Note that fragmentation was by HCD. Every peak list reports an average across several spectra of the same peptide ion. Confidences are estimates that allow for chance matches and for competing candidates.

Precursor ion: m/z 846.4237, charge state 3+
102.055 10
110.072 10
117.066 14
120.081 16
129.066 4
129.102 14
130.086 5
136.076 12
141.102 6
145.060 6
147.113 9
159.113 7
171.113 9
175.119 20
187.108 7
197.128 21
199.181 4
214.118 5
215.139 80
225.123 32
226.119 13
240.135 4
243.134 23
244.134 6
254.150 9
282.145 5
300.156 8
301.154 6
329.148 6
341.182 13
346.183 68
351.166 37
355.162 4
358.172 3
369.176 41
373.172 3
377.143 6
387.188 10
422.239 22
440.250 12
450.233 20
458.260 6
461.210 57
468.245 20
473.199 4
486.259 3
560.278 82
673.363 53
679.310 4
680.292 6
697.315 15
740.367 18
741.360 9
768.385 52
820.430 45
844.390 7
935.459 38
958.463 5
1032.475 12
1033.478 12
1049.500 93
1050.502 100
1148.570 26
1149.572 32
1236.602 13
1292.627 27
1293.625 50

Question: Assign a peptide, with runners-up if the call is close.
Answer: SGQIM[+15.9949]WKRELGSVNDFIVDGNR
Estimated probability: 90%
Next best: SGQIMW[+15.9949]KRELGSVNDFIVDGNR, 10%
Same sequence; the site is what is uncertain.

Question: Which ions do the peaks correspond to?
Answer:
- 102.055: imm(E)
- 117.066: a2+
- 120.081: imm(F)
- 145.060: b2+
- 159.113: internal SV-CO
- 171.113: internal LG
- 175.119: y1+
- 187.108: internal SV
- 214.118: internal VN
- 215.139: internal EL-CO
- 225.123: internal EL-H2O
- 226.119: internal GSV-H2O
- 243.134: internal EL
- 244.134: internal GSV
- 282.145: internal ELG-H2O
- 300.156: internal ELG
- 301.154: internal SVN
- 329.148: internal VND
- 346.183: y3+
- 358.172: internal GSVN
- 369.176: b4-NH3+
- 377.143: internal NDF
- 387.188: internal ELGS
- 461.210: y4+
- 560.278: y5+
- 673.363: y6+
- 820.430: y7+
- 935.459: y8+
- 1032.475: y9-NH3+
- 1033.478: y9-NH3+ iso1
- 1049.500: y9+
- 1050.502: y9+ iso1
- 1148.570: y10+
- 1149.572: y10+ iso1
- 1292.627: y12+

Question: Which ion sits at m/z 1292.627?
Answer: m/z 1292.627: y12+, the last 12 residues (GSVNDFIVDGNR), charge 1+.

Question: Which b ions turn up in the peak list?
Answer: b2.

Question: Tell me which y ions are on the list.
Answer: y1, y3, y4, y5, y6, y7, y8, y9, y10 and y12.

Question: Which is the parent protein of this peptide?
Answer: Outer membrane protein assembly factor BamB (bamB, P77774), residues 274 to 295.